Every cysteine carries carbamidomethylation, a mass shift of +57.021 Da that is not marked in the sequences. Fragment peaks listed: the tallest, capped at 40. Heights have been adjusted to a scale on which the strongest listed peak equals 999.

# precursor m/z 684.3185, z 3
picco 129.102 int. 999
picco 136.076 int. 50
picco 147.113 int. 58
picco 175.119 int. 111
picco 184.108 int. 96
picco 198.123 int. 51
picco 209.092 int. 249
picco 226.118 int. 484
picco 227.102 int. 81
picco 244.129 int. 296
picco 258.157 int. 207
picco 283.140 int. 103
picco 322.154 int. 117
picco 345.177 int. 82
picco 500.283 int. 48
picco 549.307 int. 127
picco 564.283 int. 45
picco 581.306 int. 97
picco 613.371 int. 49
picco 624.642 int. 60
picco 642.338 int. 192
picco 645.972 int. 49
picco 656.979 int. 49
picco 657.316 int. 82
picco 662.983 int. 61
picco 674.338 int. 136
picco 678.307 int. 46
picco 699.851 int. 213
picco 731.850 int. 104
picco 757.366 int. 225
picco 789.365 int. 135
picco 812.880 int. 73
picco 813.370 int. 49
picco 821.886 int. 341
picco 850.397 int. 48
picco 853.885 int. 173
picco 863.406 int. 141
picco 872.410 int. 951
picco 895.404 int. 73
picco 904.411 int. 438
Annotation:
y1	175.119
y2	322.154
y4	564.283
y9²⁺	581.306
y11²⁺	674.338
y12²⁺	731.850
y13²⁺	789.365
y14²⁺	853.885
y15²⁺	904.411
y16³⁺	645.972
b2	244.129
b3	345.177
y2-CH4SO	258.157
y4-CH4SO	500.283
y5-CH4SO	613.371
y9-CH4SO²⁺	549.307
y11-CH4SO²⁺	642.338
y12-CH4SO²⁺	699.851
y13-CH4SO²⁺	757.366
y14-CH4SO²⁺	821.886
y15-CH4SO²⁺	872.410
y15-H2O²⁺	895.404
b2-H2O	226.118
b2-NH3	227.102
prec-CH4SO³⁺	662.983
prec-H2O³⁺	678.307
Candidates, best first:
1. DKTEDDADREAQLLEM(ox)R (almost certain, 99%)
PTMs: oxidation on M16
Chemical formula: C81H135N25O35S
Calculated mass: 2049.9273 Da
Precursor error: +3.1 ppm
Intensity explained: 70%
Backbone bonds with an ion: 10 of 16
Organism: Homo sapiens
Measured neutral mass: 2049.934 Da
Order taken from the database: A7-D8, R9-L13, L14-E15

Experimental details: Origin (species): Homo sapiens. Digestion protease: trypsin. The spectra come from Q Exactive Plus, and fragmentation was by HCD.